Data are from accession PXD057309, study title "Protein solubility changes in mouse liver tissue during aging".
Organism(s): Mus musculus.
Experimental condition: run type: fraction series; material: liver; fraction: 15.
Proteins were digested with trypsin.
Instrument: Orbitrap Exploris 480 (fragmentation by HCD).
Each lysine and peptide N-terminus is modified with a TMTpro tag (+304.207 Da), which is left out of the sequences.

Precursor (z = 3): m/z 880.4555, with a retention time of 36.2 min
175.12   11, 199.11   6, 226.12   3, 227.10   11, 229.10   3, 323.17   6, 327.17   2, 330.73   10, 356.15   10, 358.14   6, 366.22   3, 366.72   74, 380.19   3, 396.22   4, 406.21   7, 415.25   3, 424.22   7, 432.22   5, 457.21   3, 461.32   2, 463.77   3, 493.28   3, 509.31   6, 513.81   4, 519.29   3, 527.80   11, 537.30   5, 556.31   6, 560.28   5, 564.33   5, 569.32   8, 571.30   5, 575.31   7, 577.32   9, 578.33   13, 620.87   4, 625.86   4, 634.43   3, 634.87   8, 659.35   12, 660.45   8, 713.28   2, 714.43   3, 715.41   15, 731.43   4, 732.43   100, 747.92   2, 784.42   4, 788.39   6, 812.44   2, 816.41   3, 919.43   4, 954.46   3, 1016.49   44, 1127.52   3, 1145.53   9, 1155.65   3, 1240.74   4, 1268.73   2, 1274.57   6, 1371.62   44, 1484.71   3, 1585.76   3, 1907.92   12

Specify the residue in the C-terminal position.
Arginine, written R.

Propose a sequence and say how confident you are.
RVGDPPQTLPEEPMEVQGAER (very strong)

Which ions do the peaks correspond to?
175.12,y1 +R
432.22,y4 +GAE
560.28,y5 +Q
659.35,y6 +V
788.39,y7 +E
919.43,y8 +M
1016.49,y9 +P
1145.53,y10 +E
1274.57,y11 +E
1371.62,y12 +P
1484.71,y13 +L
1585.76,y14 +T
1907.92,y17 +PPQ
954.46,y17^2
461.32,b1 +R
732.43,b4 +VGD
366.72,b4^2
415.25,b5^2 +P
463.77,b6^2 +P
527.80,b7^2 +Q
1155.65,b8 +T
578.33,b8^2
1268.73,b9 +L
634.87,b9^2
747.92,b11^2 +PE
812.44,b12^2 +E
1127.52,y10-H2O
714.43,b4-H2O
715.41,b4-NH3
519.29,b7-NH3^2
569.32,b8-H2O^2
625.86,b9-H2O^2
1240.74,a9
199.11,internal-PE-CO
226.12,internal-PQ
227.10,internal-PE
229.10,internal-PM
323.17,internal-PPQ
327.17,internal-PQT
356.15,internal-PEE
358.14,internal-EPM
424.22,internal-PPQT
457.21,internal-PMEV
537.30,internal-PPQTL
713.28,internal-PEEPME

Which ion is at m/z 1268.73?
The peak at m/z 1268.73 belongs to b9, i.e. the first 9 residues (RVGDPPQTL), charge 1+.

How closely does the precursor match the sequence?
Theoretical m/z 880.4521; mass error +3.8 ppm.